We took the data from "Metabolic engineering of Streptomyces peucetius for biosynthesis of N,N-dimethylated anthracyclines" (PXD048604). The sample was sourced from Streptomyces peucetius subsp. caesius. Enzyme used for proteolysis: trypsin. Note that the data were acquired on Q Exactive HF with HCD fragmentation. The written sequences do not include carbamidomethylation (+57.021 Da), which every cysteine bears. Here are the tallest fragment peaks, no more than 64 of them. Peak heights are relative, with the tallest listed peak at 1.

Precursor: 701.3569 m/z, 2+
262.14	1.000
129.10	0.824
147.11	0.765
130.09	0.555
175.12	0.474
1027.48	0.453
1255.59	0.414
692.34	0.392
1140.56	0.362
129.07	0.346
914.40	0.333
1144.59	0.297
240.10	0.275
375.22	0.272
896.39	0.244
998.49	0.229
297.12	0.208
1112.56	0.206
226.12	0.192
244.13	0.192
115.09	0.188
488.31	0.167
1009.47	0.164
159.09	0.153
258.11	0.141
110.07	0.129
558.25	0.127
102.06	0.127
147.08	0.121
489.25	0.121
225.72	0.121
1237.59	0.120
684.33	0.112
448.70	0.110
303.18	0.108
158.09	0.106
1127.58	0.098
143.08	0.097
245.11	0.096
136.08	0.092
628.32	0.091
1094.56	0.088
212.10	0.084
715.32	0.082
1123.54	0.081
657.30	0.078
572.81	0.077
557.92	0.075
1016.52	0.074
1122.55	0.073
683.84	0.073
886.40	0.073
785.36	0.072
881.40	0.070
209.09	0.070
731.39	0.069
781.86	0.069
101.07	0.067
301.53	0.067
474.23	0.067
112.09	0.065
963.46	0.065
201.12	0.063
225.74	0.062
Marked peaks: Imm-Q = 101.07, a1 = 102.06, Imm-R-NH3 = 112.09, int GA = 129.07, y1-H2O = 129.10, y1-NH3 = 130.09, y1 = 147.11, b2-H2O = 240.10, y2-H2O = 244.13, y2-NH3 = 245.11, b2 = 258.11, y2 = 262.14, b3-H2O = 297.12, y3 = 375.22, b8-H2O^2+ = 448.70, y4 = 488.31, y10^2+ = 572.81, y11-NH3^2+ = 628.32, precursor-H2O^2+ = 692.34, y6 = 731.39, b7 = 785.36, a8 = 886.40, b8-H2O = 896.39, b8 = 914.40, b9-H2O = 1009.47, y8 = 1016.52, b9 = 1027.48, a10 = 1112.56, b10-H2O = 1122.55, b10-NH3 = 1123.54, y10-NH3 = 1127.58, b10 = 1140.56, y10 = 1144.59, b11-H2O = 1237.59, b11 = 1255.59
Top hit: EQGAERNELLDK
ID confidence: 0.99
Mods: none; Elemental formula: C57H96N18O23; Theoretical neutral mass: 1400.6896 Da; Mass error: +6.9 ppm; Protein match: Adenylosuccinate lyase (purB, A0ABY6I271); Location: 411-422; Taxon: Streptomyces peucetius; Order not fixed by the main ion series: E1-Q2, G3-A4, E5-R6